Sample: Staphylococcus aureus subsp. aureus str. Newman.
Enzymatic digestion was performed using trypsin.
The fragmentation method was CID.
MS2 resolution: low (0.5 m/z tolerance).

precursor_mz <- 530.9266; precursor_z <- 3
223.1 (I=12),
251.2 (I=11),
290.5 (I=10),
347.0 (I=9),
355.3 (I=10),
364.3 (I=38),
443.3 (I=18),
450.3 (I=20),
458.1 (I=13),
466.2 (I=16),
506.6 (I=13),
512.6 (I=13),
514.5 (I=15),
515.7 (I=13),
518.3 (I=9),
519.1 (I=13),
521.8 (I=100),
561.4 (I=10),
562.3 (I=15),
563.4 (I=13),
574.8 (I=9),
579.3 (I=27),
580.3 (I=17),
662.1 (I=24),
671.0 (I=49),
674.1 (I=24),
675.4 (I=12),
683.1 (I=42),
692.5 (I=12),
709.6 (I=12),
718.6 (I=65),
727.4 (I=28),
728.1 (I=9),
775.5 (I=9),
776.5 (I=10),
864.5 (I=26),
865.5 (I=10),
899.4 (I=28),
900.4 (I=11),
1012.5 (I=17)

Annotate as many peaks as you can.
443.3 -> y4, 580.3 -> y5 +H, 727.4 -> y6 +F, 364.3 -> y6²⁺, 899.4 -> y8 +GD, 450.3 -> y8²⁺, 1012.5 -> y9 +I, 671.0 -> y12²⁺ +NTL, 251.2 -> b2 +HI, 466.2 -> b4 +NT, 579.3 -> b5 +L, 290.5 -> b5²⁺, 692.5 -> b6 +I, 347.0 -> b6²⁺, 864.5 -> b8 +GD, 574.8 -> b10²⁺ +FH, 683.1 -> b12²⁺ +SE, 718.6 -> b13²⁺ +A, 662.1 -> y12-H2O²⁺, 561.4 -> b5-H2O, 674.1 -> b12-H2O²⁺, 709.6 -> b13-H2O²⁺, 223.1 -> a2, 506.6 -> b9²⁺ or y9²⁺, 562.3 -> y5-H2O or b5-NH3, 865.5 -> b8 M+1, 900.4 -> y8 M+1

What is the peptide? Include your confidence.
HINTLIGDFHSEAH
Confidence in the match: confident

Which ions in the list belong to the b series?
b2, b4, b5, b6, b8, b10, b12 and b13.

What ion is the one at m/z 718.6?
Ion: b13²⁺. m/z: 718.6. Corresponds to the first 13 residues (HINTLIGDFHSEA), charge 2+.

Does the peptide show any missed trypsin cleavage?
No.